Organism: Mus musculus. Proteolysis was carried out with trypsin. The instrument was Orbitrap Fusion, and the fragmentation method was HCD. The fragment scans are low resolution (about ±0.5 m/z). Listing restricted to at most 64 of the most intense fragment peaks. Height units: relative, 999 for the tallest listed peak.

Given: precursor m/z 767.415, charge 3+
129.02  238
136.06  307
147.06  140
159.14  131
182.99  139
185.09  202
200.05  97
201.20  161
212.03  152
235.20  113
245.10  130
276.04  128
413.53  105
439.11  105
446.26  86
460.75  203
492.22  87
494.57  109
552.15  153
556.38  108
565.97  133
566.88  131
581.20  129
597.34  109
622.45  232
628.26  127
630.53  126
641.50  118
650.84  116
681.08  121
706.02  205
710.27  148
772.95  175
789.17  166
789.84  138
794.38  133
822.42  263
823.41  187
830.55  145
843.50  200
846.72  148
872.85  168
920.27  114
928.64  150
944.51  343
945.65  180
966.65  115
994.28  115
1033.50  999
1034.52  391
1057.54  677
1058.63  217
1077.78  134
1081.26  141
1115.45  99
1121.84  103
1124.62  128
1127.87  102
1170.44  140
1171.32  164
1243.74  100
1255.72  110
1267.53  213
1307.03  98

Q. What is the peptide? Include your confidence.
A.
1. LYFRELPNPLLTYQLYEK	secure

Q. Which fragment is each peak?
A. y1-18 129.02; imm(Y) 136.06; y1 147.06; y2 276.04; y3 439.11; y4 552.15; b9^2+ 565.97; b10^2+ 622.45; b6 822.42; y6 843.50; y7 944.51; y7 13C 945.65; b8 1033.50; b8 13C 1034.52; y8 1057.54; y8 13C 1058.63; b17^2+ 1077.78; y9 1170.44; b10 1243.74; y10 1267.53

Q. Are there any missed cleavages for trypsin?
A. 1, on the C-terminal side of R4.